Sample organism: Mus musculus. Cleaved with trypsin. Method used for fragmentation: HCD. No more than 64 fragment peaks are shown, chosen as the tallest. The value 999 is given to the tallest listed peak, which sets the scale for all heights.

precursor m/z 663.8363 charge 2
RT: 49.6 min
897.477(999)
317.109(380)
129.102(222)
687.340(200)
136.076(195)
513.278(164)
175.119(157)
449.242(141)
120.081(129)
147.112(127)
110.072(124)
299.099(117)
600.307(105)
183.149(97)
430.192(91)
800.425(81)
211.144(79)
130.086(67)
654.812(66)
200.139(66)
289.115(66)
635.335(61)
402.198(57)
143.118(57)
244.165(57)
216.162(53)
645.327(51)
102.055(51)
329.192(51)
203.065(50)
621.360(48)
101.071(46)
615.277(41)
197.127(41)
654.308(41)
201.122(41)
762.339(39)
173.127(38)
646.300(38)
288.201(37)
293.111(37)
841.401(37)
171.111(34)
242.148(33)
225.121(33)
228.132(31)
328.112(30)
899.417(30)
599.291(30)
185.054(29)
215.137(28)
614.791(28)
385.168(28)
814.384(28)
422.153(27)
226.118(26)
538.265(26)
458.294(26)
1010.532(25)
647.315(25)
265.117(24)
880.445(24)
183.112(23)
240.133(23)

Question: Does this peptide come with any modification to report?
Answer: The answer is no.

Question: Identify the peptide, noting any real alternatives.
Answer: DSNLPLSSPSPGR
Match probability: 0.99

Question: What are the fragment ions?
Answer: 173.127 = internal LS-CO, 175.119 = y1, 183.112 = internal LS-H2O, 183.149 = internal LP-CO, 185.054 = b2-H2O, 200.139 = internal NL-CO, 201.122 = internal LS, 203.065 = b2, 211.144 = internal LP, 228.132 = internal NL, 289.115 = a3, 299.099 = b3-H2O, 317.109 = b3, 329.192 = y3, 402.198 = a4, 430.192 = b4, 449.242 = y9++, 513.278 = y5, 600.307 = y6, 687.340 = y7, 800.425 = y8, 814.384 = b8, 880.445 = y9-NH3, 897.477 = y9

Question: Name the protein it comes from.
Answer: Epidermal growth factor receptor kinase substrate 8-like protein 3 (Eps8l3, Q91WL0), residues 445 to 457.

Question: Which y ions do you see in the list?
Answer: y1, y3, y5, y6, y7, y8 and y9.

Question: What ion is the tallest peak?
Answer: m/z 897.477 is due to y9, that is, the last 9 residues (PLSSPSPGR), charge 1+.

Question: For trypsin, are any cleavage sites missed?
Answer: No.